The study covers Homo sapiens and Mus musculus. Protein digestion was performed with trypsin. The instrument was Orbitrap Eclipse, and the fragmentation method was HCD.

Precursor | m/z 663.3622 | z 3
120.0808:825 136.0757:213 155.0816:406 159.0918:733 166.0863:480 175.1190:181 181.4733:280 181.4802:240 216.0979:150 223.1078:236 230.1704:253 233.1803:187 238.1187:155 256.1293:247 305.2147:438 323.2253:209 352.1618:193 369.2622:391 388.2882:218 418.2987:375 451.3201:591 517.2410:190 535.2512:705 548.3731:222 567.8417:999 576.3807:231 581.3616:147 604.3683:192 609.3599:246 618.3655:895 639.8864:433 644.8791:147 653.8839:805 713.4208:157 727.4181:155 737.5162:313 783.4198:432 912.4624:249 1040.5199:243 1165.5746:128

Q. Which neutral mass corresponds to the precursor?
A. Taking the proton mass 1.00728 off the m/z and then multiplying by 3 gives 1987.065 Da.

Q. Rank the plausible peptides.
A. {"[+304.2071]-K[+304.2071]PGAGDTAFPGTGGF": "99%"}

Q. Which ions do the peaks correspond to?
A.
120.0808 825 imm(F)
136.0757 213 unassigned
155.0816 406 int(PG)
159.0918 733 unassigned
166.0863 480 y1
175.1190 181 unassigned
181.4733 280 unassigned
181.4802 240 unassigned
216.0979 150 int(GTG)
223.1078 236 y2
230.1704 253 unassigned
233.1803 187 unassigned
238.1187 155 int(PGT-H2O)
256.1293 247 int(PGT)
305.2147 438 intact tag
323.2253 209 unassigned
352.1618 193 unassigned
369.2622 391 b1++
388.2882 218 unassigned
418.2987 375 unassigned
451.3201 591 unassigned
517.2410 190 y6-H2O
535.2512 705 y6
548.3731 222 unassigned
567.8417 999 b6++
576.3807 231 unassigned
581.3616 147 unassigned
604.3683 192 unassigned
609.3599 246 b7-H2O++
618.3655 895 b7++
639.8864 433 unassigned
644.8791 147 b8-H2O++
653.8839 805 b8++
713.4208 157 unassigned
727.4181 155 b9++
737.5162 313 b1
783.4198 432 unassigned
912.4624 249 unassigned
1040.5199 243 unassigned
1165.5746 128 unassigned

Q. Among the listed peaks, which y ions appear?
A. y1, y2 and y6.